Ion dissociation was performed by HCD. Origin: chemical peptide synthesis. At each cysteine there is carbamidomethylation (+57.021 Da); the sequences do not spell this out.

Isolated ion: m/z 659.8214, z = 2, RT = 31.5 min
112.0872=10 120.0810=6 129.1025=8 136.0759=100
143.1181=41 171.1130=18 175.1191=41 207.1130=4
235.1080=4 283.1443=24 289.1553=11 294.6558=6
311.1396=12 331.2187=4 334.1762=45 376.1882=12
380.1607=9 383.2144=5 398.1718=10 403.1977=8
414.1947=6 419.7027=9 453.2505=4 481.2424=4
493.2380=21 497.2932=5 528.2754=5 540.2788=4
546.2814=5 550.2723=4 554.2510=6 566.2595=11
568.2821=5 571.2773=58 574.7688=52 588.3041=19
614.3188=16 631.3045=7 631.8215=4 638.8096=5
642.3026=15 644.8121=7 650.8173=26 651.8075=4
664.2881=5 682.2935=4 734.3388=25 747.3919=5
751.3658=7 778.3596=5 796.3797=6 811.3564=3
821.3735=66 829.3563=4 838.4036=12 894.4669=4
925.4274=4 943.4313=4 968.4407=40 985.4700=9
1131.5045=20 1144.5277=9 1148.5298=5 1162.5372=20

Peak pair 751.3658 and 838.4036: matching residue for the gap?
The gap comes to 87.0378. The residue that fits is serine (S), residue mass 87.0320.

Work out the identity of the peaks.
y1+ +R (175.1191), y2+ +R (331.2187), y4+ +PC (588.3041), y5+ +Y (751.3658), y5++ (376.1882), y6+ +S (838.4036), y6++ (419.7027), y7+ +F (985.4700), y7++ (493.2380), y8+ +Y (1148.5298), y8++ (574.7688), y9++ +I (631.3045), b2+ +GI (171.1130), b3+ +Y (334.1762), b4+ +F (481.2424), b5+ +S (568.2821), b9+ (1144.5277), y4-NH3+ (571.2773), y5-NH3+ (734.3388), y6-NH3+ (821.3735), y7-NH3+ (968.4407), y8-NH3+ (1131.5045), y8-NH3++ (566.2595), b5-H2O+ (550.2723), a2+ (143.1181), a4+ (453.2505), a5+ (540.2788), parent-H2O++ (650.8173), internal FS-CO (207.1130), internal FS (235.1080), internal YF-CO (283.1443), internal YF (311.1396), internal YFS-H2O (380.1607), internal YFS (398.1718), internal PCR (414.1947), immonium R-NH3 (112.0872), immonium F (120.0810), immonium Y (136.0759)

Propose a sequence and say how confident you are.
GIYFSYPCRR
Assignment confidence: 99%

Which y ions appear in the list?
y1, y2, y4, y5, y6, y7, y8 and y9.

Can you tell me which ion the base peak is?
m/z 136.0759: immonium Y, the immonium ion of tyrosine.

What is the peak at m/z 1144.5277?
The peak at m/z 1144.5277 is the ion b9+, which here means the first 9 residues (GIYFSYPCR), charge 1+.

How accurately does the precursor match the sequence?
The m/z should be 659.8217 in theory, so the error is -0.4 ppm.